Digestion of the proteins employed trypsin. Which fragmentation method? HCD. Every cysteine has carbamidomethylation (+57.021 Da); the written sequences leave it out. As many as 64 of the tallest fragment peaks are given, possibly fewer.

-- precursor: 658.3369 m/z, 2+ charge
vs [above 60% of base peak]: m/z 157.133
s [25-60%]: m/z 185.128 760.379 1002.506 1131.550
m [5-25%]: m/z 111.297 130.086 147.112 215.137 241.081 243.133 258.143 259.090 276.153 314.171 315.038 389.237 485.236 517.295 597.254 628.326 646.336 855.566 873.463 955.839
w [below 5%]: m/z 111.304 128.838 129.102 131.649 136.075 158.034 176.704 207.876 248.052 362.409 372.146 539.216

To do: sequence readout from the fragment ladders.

Precursor record: m/z 658.3369 | charge 2+ | neutral mass 1314.659 Da.

y series, reading in from the C-terminus, initial value water plus a proton (19.018):
y1 147.112: +128.094 = K
y2 276.153: +129.041 = E
y3 389.237: +113.084 = L/I
y4 517.295: +128.058 = Q
y5 646.336: +129.041 = a mass that would fit E
y6 760.379: +114.043 = N
y7 873.463: +113.084 = L/I
y8 1002.506: +129.043 = E
y9 1131.550: +129.044 = E
MH+ - last y ion: 184.12 = possibly A + L/I

b ladder (N-terminus first), start = proton (1.007):
b2 185.128: +184.121 = possibly A + L/I
b3 314.171: +129.043 = E

Putting the steps together: <gap 184.121>EELN<gap 129.041>QLEK. This is not a full sequence. L stands for leucine or isoleucine, which have the same mass.

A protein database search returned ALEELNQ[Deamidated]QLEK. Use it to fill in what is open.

- AL: calculated 184.121, observed 184.121
- Q[Deamidated]: calculated 129.043, observed 129.041
The whole peptide comes to 1314.667 Da, against 1314.659 measured.

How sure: 85%
Lower-ranked matches: ALEELN[Deamidated]QQLEK 10%
Fragment annotation, taking the likeliest candidate: 129.102 is y1-H2O+, 130.086 is y1-NH3+, 147.112 is y1+, 157.133 is a2+, 185.128 is b2+, 215.137 is int. LE-CO, 241.081 is int. EE-H2O, 243.133 is int. LE, 258.143 is y2-H2O+, 259.090 is int. EE, 276.153 is y2+, 314.171 is b3+, 389.237 is y3+, 485.236 is int. LNQ[Deamidated]Q, 517.295 is y4+, 628.326 is y5-H2O+, 646.336 is y5+, 760.379 is y6+, 873.463 is y7+, 1002.506 is y8+, 1131.550 is y9+